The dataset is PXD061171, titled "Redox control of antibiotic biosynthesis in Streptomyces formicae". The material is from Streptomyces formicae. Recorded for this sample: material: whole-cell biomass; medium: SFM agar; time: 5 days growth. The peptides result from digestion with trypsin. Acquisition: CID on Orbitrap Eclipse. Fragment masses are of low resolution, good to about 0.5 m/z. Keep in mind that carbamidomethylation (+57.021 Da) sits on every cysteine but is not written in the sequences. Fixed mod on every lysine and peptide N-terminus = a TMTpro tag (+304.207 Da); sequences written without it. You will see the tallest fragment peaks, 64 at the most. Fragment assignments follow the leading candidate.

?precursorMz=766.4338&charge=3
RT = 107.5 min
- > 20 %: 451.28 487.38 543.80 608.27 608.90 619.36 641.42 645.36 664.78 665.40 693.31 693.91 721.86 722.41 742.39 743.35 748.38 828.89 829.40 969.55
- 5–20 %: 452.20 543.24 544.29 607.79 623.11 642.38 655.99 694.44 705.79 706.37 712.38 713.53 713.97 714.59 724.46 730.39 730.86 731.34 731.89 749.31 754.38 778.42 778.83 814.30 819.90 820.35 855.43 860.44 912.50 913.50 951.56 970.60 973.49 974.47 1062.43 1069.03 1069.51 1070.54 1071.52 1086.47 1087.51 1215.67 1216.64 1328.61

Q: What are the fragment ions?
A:
451.28: y1
641.42: y2
742.39: y3
855.43: y4
912.50: y5
969.55: y6
731.34: b4
860.44: b5
973.49: b6
487.38: b6^2
1086.47: b7
543.80: b7^2
1215.67: b8
608.27: b8^2
1328.61: b9
664.78: b9^2
693.31: b10^2
721.86: b11^2
778.83: b12^2
828.89: b13^2
724.46: y3-H2O
951.56: y6-H2O
655.99: b9-H2O^2
819.90: b13-H2O^2
452.20: y1 iso1
642.38: y2 iso1
743.35: y3 iso1
913.50: y5 iso1
970.60: y6 iso1
974.47: b6 iso1
1087.51: b7 iso1
1216.64: b8 iso1

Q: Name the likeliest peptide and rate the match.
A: DPVDELIELGGITW(kyn)K
Confidence: strong, 90%

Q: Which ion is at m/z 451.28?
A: m/z 451.28: y1, the last residue (K), charge 1+.

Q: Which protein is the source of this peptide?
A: GTPase Der (der, A0A291Q5A9), residues 266 to 280.